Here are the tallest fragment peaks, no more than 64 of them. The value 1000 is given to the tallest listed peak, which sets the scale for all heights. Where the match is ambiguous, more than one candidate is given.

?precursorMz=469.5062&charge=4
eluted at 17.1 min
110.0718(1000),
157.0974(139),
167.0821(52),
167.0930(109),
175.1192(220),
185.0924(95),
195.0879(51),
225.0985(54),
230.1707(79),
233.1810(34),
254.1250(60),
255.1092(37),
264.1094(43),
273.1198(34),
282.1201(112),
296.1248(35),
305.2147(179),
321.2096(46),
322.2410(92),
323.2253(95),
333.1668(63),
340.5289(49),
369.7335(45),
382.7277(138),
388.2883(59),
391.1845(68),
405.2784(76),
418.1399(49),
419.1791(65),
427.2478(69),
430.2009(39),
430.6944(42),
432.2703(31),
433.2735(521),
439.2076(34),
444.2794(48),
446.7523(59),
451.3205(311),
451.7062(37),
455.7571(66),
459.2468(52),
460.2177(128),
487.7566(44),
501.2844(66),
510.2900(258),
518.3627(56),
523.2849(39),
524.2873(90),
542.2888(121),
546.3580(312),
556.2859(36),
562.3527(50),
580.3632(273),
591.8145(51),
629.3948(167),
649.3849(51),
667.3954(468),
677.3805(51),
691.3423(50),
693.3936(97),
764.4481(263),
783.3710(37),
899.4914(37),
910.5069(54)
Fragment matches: {"451.3205": "y1", "580.3632": "y2", "667.3954": "y3", "764.4481": "y4", "382.7277": "y4^2+", "523.2849": "y7^2+", "591.8145": "y8^2+", "333.1668": "y9^4+", "433.2735": "b1", "546.3580": "b2", "693.3936": "b3", "459.2468": "b5^2+", "487.7566": "b6^2+", "556.2859": "b7^2+", "562.3527": "y2-18", "649.3849": "y3-18", "629.3948": "b3-64", "910.5069": "b6-64", "405.2784": "a1", "518.3627": "a2", "157.0974": "internal PS-28", "167.0821": "internal PS-18", "167.0930": "internal GH-28", "185.0924": "internal PS", "195.0879": "internal GH", "225.0985": "internal HS", "264.1094": "internal HSG-18", "282.1201": "internal HSG", "419.1791": "internal HSGH", "110.0718": "imm. H", "305.2147": "tag ion"}
Rank 1: (tmtpro)-QLM(ox)HSGHPSEK(tmtpro)
Match probability: 99%
Modifications: a TMTpro tag on the N-terminus, oxidation on M3 and a TMTpro tag on K11
Molecular formula: C68[13C]14H133N19[15N]4O24S
Error: -0.5 ppm
Share of listed intensity explained: 69%
Bond coverage: 10 of 10
Protein match: Spectrin beta chain, non-erythrocytic 1 (SPTBN1, Q01082)
Protein's organism: Homo sapiens
Observed mass: 1873.996 Da

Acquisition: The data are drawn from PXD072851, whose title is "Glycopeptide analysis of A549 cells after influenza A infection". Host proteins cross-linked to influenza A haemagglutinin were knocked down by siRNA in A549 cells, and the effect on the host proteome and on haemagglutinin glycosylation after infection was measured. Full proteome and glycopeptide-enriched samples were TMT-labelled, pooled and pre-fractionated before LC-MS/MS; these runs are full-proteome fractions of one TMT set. Digestion protease: trypsin. Fragmentation by HCD.